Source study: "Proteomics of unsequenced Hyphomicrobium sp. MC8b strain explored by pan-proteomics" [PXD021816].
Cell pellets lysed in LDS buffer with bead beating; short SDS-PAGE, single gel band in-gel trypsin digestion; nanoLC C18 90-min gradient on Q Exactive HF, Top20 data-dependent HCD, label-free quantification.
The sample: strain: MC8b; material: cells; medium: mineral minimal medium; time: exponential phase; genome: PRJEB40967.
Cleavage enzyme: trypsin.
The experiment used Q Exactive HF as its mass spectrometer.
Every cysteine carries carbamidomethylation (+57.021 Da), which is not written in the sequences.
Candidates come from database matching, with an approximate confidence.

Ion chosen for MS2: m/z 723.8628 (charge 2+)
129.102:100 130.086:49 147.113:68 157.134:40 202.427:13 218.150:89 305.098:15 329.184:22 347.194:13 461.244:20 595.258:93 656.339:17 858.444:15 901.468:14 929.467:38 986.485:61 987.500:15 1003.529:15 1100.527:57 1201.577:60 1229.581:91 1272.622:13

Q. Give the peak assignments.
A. 147.113 (y(1) +K), 218.150 (y(2) +A), 347.194 (y(3) +E), 461.244 (y(4) +N), 656.339 (b(6)), 858.444 (b(8) +TT), 929.467 (b(9) +A), 986.485 (b(10) +G), 1100.527 (b(11) +N), 1229.581 (b(12) +E), 129.102 (y(1)-18), 130.086 (y(1)-17), 329.184 (y(3)-18), 157.134 (a(2)), 1201.577 (a(12))

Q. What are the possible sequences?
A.
1) AIERGETTAGNEAK, probability 99%

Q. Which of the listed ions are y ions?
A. y1, y2, y3 and y4.